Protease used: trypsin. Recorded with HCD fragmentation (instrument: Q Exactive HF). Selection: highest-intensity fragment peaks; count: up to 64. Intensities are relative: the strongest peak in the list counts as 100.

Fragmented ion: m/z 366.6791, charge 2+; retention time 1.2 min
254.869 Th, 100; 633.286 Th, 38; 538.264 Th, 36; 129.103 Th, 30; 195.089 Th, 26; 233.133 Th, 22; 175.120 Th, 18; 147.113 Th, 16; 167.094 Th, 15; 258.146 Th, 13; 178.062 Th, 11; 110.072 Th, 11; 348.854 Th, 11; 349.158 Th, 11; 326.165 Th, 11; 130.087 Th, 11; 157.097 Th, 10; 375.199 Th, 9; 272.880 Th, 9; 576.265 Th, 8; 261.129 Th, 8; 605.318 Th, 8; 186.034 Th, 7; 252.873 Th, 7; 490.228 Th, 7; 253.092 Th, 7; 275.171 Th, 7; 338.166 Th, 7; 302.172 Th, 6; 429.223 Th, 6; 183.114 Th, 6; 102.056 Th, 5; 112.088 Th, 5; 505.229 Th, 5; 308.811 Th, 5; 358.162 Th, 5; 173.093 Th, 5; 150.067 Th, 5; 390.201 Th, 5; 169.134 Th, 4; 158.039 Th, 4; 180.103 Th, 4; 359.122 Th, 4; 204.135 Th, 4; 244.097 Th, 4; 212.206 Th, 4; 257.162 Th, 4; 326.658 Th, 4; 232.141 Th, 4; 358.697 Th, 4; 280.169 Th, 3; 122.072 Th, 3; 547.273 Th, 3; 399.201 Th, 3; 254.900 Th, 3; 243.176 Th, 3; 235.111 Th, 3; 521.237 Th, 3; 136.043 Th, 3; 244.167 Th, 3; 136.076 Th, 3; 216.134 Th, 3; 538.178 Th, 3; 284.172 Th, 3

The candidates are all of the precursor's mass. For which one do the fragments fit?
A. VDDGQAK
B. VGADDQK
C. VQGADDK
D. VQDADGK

Chosen: B (VGADDQK). Counting the matched b and y ions gives 2 for A, 7 for B, 3 for C and 5 for D.

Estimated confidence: highly likely, 90%
Ions assigned: 129.103 (a2), 130.087 (y1-17), 147.113 (y1), 157.097 (b2), 257.162 (y2-18), 258.146 (y2-17), 275.171 (y2), 359.122 (int DDQ), 390.201 (y3), 505.229 (y4), 576.265 (y5), 633.286 (y6)